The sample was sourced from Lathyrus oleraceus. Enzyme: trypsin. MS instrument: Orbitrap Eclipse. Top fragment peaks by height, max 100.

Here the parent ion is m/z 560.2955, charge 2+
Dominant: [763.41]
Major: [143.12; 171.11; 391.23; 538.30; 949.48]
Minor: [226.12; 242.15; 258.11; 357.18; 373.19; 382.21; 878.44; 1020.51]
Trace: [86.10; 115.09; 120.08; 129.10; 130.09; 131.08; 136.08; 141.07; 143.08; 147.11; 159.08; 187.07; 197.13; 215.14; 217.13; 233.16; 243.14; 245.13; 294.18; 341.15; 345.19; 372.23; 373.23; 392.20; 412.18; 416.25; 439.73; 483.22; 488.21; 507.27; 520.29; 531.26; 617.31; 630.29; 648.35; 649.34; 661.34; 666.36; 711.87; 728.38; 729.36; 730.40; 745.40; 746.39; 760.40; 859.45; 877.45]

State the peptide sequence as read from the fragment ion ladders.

The neutral mass calculated from the precursor m/z 560.2955 and charge 2+ is 1118.576 Da.

The y ions, taken from the C-terminus, build up from water plus a proton (19.018):
y1 147.11: +128.09 = K
y2 294.18: +147.07 = F
y3 391.23: +97.05 = P
y4 538.30: +147.07 = F
y5 666.36: +128.06 = Q
y6 763.41: +97.05 = P
y7 878.44: +115.03 = D
y8 949.48: +71.04 = A
y9 1020.51: +71.03 = A
Delta mass, final y ion to intact peptide (MH+): 99.07 = V

For the b series, read from the N-terminus and start from a proton (1.007):
b2 171.11: +170.10 = a gap (could be A + V, or G + L/I, in either order)
b3 242.15: +71.04 = A
b4 357.18: +115.03 = D
b ion 729.36: +372.18 = residues not identified by this step
The gap from the last b ion to the whole peptide (MH+, less water) is 372.21, which corresponds to residues not identified by this step

The matching sequence is VAADPQFPFK, which has a calculated mass of 1118.576 Da.

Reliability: near certain
Assignments: 147.11 (y1 +K), 294.18 (y2 +F), 391.23 (y3 +P), 538.30 (y4 +F), 666.36 (y5 +Q), 763.41 (y6 +P), 382.21 (y6++), 878.44 (y7 +D), 439.73 (y7++), 949.48 (y8 +A), 1020.51 (y9 +A), 171.11 (b2 +VA), 242.15 (b3 +A), 357.18 (b4 +D), 729.36 (b7 +PQF), 129.10 (y1-H2O), 130.09 (y1-NH3), 373.23 (y3-H2O), 520.29 (y4-H2O), 649.34 (y5-NH3), 746.39 (y6-NH3), 143.12 (a2), 115.09 (AA-CO internal), 143.08 (AA internal), 159.08 (AD-CO internal), 187.07 (AD internal), 217.13 (FP-CO internal), 226.12 (PQ internal), 245.13 (FP internal), 258.11 (AAD internal), 341.15 (DPQ internal), 373.19 (PQF internal), 392.20 (FPF internal), 412.18 (ADPQ internal), 488.21 (DPQF internal), 617.31 (PQFPF internal), 120.08 (imm(F))